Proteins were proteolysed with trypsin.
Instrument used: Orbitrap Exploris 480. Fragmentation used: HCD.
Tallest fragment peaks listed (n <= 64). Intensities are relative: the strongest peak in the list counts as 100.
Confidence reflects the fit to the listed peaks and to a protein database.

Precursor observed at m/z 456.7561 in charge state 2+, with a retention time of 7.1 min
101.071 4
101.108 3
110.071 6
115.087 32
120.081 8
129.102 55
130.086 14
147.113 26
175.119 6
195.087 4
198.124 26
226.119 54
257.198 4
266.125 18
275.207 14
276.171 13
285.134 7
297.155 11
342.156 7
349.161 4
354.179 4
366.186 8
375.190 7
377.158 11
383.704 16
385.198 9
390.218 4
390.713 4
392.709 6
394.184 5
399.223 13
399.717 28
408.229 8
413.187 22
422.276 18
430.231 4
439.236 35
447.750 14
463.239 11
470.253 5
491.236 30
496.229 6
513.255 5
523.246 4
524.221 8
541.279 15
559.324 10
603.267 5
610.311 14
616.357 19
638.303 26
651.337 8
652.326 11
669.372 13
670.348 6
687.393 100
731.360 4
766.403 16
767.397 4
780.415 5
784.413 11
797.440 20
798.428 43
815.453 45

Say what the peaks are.
147.113 [y1 +K] | 275.207 [y2 +K] | 422.276 [y3 +F] | 616.357 [y5 +GH] | 687.393 [y6 +A] | 815.453 [y7 +Q] | 408.229 [y7²⁺] | 226.119 [b2 +PQ] | 297.155 [b3 +A] | 354.179 [b4 +G] | 491.236 [b5 +H] | 638.303 [b6 +F] | 766.403 [b7 +K] | 383.704 [b7²⁺] | 129.102 [y1-H2O] | 130.086 [y1-NH3] | 257.198 [y2-H2O] | 798.428 [y7-NH3] | 399.717 [y7-NH3²⁺] | 375.190 [b7-NH3²⁺] | 198.124 [a2] | 463.239 [a5] | 610.311 [a6] | 447.750 [p-H2O²⁺] | 195.087 [int. GH] | 266.125 [int. AGH] | 276.171 [int. FK] | 285.134 [int. HF] | 342.156 [int. GHF] | 394.184 [int. QAGH] | 470.253 [int. GHFK] | 101.071 [imm. Q] | 101.108 [imm. K] | 110.071 [imm. H] | 120.081 [imm. F]

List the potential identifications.
PQAGHFKK, near certain